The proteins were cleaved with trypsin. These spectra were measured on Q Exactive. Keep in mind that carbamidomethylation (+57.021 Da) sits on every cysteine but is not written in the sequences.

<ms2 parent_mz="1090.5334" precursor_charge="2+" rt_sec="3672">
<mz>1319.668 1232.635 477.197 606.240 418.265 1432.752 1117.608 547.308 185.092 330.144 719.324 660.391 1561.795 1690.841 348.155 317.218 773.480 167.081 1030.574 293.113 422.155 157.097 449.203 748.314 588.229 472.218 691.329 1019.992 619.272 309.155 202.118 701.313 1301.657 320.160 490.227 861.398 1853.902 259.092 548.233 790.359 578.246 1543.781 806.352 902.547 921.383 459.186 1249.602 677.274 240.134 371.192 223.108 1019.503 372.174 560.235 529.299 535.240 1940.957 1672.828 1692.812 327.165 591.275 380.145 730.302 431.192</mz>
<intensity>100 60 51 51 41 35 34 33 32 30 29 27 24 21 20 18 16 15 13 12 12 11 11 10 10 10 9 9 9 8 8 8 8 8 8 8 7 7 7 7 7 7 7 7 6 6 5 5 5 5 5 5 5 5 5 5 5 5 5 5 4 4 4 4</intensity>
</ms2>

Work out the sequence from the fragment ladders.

Precursor m/z 1090.5334 at 2+ works out to 2179.052 Da neutral mass.

y ladder, read from the C-terminal end, beginning with water plus a proton (19.018):
y 317.218: +298.200 = a gap of unknown composition
y 418.265: +101.047 = T
y 547.308: +129.043 = E
y 660.391: +113.083 = L/I
y 773.480: +113.089 = L/I
y 1030.574: +257.094 = a gap (could be C(+57.02) + P, or E + Q, in either order)
y 1117.608: +87.034 = S
y 1232.635: +115.027 = perhaps D
y 1319.668: +87.033 = S
y 1432.752: +113.084 = L/I
y 1561.795: +129.043 = E
y 1690.841: +129.046 = E
y 1853.902: +163.061 = Y
Gap between the last y ion and the whole peptide (MH+): 326.16 = a gap of unknown composition

Beginning at a proton (1.007), read the b ions from the N-terminus:
b 240.134: +239.127 = a gap of unknown composition
b 327.165: +87.031 = S
b 490.227: +163.062 = Y
b 619.272: +129.045 = E
b 748.314: +129.042 = E
b 861.398: +113.084 = L/I

Combined: [239.127]SYEELS[115.027]S[257.094]LLET[298.200]. These steps give only the mass of each gap. Any L could be I.

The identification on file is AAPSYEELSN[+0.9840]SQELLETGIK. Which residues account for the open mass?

AAP weighs 239.127, for the gap of 239.127.
N[+0.9840] weighs 115.027, for the gap of 115.027.
QE weighs 257.101, for the gap of 257.094.
GIK weighs 298.200, for the gap of 298.200.
Its calculated mass is 2179.053 Da, and the precursor gives 2179.052.

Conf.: 0.99
Fragment annotation:
157.097: internal PS-CO
167.081: internal PS-H2O
185.092: internal PS
240.134: b3
259.092: internal EE
293.113: internal YE
309.155: b4-H2O
317.218: y3
327.165: b4
330.144: internal PSY-H2O
348.155: internal PSY
371.192: internal QEL
372.174: internal EEL
380.145: internal SYE
418.265: y4
422.155: internal YEE
472.218: b5-H2O
477.197: internal PSYE
490.227: b5
529.299: y5-H2O
535.240: internal YEEL
547.308: y5
591.275: a6
606.240: internal PSYEE
619.272: b6
660.391: y6
719.324: internal PSYEEL
730.302: b7-H2O
748.314: b7
773.480: y7
861.398: b8
1019.503: y18(2+)
1030.574: y9
1117.608: y10
1232.635: y11
1301.657: y12-H2O
1319.668: y12
1432.752: y13
1543.781: y14-H2O
1561.795: y14
1672.828: y15-H2O
1690.841: y15
1853.902: y16